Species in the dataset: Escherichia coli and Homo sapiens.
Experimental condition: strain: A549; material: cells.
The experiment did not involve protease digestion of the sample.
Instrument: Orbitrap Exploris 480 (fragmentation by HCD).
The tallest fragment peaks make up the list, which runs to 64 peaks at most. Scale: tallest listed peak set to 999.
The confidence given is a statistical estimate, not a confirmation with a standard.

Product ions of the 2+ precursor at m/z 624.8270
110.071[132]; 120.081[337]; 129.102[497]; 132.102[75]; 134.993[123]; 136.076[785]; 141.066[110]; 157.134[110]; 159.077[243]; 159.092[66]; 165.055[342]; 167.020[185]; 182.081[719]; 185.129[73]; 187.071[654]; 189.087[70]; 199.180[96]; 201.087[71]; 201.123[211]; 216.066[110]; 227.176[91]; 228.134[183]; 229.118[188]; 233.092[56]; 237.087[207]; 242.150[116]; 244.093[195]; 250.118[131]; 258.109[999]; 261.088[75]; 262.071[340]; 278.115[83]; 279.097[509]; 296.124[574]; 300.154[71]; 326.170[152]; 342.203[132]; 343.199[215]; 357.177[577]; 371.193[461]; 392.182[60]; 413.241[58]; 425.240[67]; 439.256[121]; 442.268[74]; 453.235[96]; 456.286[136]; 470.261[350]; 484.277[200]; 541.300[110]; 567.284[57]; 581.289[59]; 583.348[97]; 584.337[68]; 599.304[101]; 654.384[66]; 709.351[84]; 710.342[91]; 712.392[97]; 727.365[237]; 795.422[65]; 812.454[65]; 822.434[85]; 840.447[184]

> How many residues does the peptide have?
It has 11 residues.

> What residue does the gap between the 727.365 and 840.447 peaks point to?
That is a gap of 113.082, so it matches leucine or isoleucine (L/I) (residue mass 113.084).

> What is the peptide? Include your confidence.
{"GEALIQDLINY": "99%"}

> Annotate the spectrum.
136.076 Imm-Y; 157.134 AL-CO internal; 159.077 a2; 182.081 y1; 185.129 AL internal; 187.071 b2; 199.180 LI-CO internal; 201.087 EA internal; 201.123 DL-CO internal; 227.176 LI internal; 228.134 IN internal; 229.118 DL internal; 242.150 IQ internal; 244.093 QD internal; 258.109 b3; 278.115 y2-H2O; 279.097 y2-NH3; 296.124 y2; 342.203 DLI internal; 343.199 a4; 357.177 IQD internal; 371.193 b4; 392.182 y3-NH3; 470.261 LIQD internal; 484.277 b5; 709.351 b7-H2O; 710.342 b7-NH3; 727.365 b7; 812.454 a8; 822.434 b8-H2O; 840.447 b8